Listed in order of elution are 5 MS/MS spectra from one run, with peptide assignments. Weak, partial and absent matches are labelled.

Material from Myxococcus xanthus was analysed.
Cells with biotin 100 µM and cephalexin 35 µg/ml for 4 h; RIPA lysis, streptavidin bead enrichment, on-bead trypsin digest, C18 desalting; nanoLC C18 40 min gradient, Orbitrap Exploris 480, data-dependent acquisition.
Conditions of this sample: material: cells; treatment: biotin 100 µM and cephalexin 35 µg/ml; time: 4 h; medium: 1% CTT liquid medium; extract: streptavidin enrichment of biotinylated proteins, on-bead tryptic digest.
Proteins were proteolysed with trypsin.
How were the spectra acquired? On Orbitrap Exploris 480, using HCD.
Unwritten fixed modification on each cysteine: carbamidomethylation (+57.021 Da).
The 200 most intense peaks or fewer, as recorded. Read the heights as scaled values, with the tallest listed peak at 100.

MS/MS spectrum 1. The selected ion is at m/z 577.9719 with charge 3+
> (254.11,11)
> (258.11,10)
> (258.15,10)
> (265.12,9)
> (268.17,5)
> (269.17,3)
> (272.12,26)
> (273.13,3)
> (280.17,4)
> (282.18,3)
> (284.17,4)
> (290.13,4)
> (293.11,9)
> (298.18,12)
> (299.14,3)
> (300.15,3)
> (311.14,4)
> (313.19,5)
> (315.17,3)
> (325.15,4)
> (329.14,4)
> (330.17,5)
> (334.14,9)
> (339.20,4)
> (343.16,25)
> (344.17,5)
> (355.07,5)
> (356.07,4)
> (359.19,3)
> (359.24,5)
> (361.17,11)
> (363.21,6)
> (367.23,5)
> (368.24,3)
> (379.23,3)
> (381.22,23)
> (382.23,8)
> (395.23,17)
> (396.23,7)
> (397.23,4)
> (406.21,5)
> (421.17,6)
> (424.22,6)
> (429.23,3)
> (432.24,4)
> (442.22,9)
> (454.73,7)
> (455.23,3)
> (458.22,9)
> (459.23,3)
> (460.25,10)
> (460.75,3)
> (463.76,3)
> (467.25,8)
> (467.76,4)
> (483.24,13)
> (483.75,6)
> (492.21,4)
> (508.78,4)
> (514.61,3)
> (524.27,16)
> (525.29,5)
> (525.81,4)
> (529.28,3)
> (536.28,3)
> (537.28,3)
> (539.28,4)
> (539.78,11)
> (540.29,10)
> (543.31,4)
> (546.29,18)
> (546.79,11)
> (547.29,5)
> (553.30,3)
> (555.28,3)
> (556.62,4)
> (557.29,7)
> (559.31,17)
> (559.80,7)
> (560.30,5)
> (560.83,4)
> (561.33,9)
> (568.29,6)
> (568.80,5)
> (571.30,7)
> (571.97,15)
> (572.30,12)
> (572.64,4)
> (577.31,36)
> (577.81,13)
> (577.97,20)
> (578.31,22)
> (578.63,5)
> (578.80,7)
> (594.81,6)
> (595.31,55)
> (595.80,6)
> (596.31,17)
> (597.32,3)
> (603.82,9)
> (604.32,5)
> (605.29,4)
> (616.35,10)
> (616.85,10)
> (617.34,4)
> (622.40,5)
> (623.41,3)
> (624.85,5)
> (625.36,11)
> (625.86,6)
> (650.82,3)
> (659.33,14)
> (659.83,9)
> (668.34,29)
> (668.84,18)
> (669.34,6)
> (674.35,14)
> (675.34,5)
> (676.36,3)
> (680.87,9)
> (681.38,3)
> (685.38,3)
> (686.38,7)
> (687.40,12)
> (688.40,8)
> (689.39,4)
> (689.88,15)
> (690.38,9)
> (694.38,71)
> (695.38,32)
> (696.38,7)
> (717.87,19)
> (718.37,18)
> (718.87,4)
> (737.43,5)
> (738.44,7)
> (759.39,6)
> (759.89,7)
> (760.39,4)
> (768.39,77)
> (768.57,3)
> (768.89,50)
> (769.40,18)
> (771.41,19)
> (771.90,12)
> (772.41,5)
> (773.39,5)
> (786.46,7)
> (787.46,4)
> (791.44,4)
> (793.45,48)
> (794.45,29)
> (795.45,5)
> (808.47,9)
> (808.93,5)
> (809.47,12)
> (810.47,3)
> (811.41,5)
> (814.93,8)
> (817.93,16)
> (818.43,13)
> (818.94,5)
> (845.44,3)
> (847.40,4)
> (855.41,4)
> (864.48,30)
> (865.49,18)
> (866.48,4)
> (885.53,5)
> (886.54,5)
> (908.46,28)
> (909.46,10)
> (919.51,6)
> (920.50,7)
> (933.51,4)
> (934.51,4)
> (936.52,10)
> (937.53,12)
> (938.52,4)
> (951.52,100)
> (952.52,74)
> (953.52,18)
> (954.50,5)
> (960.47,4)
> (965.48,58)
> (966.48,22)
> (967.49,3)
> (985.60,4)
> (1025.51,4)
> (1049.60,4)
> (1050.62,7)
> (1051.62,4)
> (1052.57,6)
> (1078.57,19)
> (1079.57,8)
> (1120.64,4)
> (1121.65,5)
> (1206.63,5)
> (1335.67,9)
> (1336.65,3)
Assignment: none found
Part of the spectrum fits: TTSAVVAEFTK, charge 2, m/z 577.31; its peaks: 290.13 is b3 | 361.17 is b4 | 395.23 is y3 | 524.27 is y4 | 595.31 is y5 | 694.38 is y6 | 759.39 is b8 | 793.45 is y7 | 864.48 is y8 | 951.52 is y9

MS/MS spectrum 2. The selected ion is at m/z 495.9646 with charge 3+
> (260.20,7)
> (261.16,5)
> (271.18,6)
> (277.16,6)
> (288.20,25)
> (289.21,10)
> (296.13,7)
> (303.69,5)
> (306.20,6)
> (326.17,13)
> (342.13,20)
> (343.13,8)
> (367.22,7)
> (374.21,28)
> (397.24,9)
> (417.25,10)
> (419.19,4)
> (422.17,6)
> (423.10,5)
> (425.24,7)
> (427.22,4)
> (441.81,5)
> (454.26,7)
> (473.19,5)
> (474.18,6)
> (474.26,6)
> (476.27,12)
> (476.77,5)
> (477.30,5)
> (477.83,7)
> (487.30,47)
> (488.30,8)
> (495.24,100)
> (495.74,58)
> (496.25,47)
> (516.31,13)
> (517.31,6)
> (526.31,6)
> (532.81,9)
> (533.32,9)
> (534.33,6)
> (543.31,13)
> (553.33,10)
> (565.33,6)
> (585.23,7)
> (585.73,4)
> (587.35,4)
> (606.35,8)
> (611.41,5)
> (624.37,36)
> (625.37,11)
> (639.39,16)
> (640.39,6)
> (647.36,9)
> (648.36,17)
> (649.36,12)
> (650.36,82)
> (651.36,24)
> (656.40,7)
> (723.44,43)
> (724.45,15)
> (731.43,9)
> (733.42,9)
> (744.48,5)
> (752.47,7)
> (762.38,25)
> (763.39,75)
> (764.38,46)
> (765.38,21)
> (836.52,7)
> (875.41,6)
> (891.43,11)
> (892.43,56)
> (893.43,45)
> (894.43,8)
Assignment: VAKPDLVIYLQAR [95%]
Theoretical neutral mass: 1484.8715 Da; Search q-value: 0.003; Protein match: Deoxyadenosine kinase (BHS09_09785, A0A4Y6ADQ9); Location: 117-129; Order not fixed by the main ion series: V1-L6, Q11-R13
Fragment assignments: 374.21 is y3 +QAR | 487.30 is y4 +L | 650.36 is y5 +Y | 624.37 is b6 | 723.44 is b7 +V | 836.52 is b8 +I | 303.69 is b6-H2O^2+ | 326.17 is int PDL | 425.24 is int PDLV | 454.26 is int KPDL | 488.30 is y4 isotope | 625.37 is b6 isotope | 651.36 is y5 isotope | 724.45 is b7 isotope

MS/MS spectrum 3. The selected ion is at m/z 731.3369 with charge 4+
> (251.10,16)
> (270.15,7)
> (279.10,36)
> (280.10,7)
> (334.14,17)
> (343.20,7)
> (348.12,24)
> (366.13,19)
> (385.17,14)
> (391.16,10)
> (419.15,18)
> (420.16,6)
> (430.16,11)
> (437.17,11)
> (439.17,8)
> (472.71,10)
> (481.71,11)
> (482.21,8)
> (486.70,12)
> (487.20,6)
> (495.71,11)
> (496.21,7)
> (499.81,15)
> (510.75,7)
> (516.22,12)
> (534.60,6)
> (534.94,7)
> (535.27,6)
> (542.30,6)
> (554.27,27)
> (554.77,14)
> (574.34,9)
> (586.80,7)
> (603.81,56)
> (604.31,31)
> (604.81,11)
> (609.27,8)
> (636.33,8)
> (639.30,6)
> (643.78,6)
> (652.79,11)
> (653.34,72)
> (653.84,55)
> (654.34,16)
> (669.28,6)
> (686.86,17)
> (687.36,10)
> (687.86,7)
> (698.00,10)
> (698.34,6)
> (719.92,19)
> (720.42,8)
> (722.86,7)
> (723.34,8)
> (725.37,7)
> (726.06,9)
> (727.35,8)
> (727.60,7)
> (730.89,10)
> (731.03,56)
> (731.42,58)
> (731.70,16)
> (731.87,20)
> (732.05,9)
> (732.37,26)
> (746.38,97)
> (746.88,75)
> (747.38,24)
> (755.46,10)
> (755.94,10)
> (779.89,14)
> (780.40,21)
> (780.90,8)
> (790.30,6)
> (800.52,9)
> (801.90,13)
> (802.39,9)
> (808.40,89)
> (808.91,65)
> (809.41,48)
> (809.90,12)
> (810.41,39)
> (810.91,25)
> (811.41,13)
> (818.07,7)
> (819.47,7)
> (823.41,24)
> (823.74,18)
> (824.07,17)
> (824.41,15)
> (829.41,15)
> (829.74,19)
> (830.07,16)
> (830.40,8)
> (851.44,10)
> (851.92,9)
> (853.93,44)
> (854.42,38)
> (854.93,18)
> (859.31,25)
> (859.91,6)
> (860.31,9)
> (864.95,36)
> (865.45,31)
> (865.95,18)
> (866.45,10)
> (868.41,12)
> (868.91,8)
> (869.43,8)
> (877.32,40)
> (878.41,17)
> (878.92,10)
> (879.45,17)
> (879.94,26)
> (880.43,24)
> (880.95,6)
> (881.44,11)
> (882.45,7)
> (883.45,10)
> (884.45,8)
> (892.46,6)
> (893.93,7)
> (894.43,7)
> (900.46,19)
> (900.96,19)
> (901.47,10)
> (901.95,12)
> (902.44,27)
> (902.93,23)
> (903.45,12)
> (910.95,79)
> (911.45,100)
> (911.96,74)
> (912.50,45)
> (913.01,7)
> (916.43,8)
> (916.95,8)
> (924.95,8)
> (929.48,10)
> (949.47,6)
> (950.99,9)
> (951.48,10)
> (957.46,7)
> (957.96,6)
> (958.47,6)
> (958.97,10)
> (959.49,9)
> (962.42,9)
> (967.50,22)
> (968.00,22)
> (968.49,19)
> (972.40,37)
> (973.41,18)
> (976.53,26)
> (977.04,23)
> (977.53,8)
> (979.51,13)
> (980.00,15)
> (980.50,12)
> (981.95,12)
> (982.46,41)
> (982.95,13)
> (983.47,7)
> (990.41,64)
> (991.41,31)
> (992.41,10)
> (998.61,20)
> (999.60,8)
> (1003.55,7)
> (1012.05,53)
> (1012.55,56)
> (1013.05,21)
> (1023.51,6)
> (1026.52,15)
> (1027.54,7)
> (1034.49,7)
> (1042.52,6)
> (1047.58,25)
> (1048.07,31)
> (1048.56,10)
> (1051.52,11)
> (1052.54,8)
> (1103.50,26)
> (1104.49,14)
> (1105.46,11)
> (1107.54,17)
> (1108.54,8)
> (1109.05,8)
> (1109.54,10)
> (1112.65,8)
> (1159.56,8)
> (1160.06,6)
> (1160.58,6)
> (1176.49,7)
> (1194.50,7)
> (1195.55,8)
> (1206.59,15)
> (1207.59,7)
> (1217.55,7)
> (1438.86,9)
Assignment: none found

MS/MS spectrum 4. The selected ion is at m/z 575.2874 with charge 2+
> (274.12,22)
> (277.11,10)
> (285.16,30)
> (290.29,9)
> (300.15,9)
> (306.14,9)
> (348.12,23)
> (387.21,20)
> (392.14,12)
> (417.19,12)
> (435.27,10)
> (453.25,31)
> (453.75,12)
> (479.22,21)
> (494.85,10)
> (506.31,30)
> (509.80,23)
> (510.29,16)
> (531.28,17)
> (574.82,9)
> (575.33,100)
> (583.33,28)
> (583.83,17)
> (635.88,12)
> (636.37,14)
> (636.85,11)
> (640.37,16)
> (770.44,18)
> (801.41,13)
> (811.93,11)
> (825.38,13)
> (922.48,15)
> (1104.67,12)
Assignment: unknown

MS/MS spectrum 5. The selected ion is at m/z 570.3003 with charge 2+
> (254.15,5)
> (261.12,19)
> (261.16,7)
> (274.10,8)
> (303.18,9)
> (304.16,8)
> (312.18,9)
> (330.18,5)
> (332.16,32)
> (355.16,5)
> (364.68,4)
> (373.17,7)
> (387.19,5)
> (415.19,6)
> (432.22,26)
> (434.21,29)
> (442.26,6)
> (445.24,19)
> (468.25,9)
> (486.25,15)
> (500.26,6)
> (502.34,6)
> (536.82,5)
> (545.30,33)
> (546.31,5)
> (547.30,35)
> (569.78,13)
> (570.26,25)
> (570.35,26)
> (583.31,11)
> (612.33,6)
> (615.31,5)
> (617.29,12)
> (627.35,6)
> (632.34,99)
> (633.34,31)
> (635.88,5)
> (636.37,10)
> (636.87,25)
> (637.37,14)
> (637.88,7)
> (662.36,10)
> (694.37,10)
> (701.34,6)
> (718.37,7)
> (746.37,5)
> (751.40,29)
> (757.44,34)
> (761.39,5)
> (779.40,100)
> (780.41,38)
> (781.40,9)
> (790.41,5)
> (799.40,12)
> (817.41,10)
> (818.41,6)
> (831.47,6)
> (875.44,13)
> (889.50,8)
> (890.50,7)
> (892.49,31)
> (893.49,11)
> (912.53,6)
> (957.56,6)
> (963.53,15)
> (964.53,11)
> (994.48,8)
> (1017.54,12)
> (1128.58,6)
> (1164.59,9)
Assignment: no peptide assigned
Part of the spectrum fits: LGDTVPYALFSIQER, charge 3, m/z 570.30; its peaks: 304.16 is y2 | 387.19 is b4 | 432.22 is y3 | 486.25 is b5 | 545.30 is y4 | 583.31 is b6 | 632.34 is y5 | 746.37 is b7 | 779.40 is y6 | 817.41 is b8 | 892.49 is y7 | 1164.59 is b11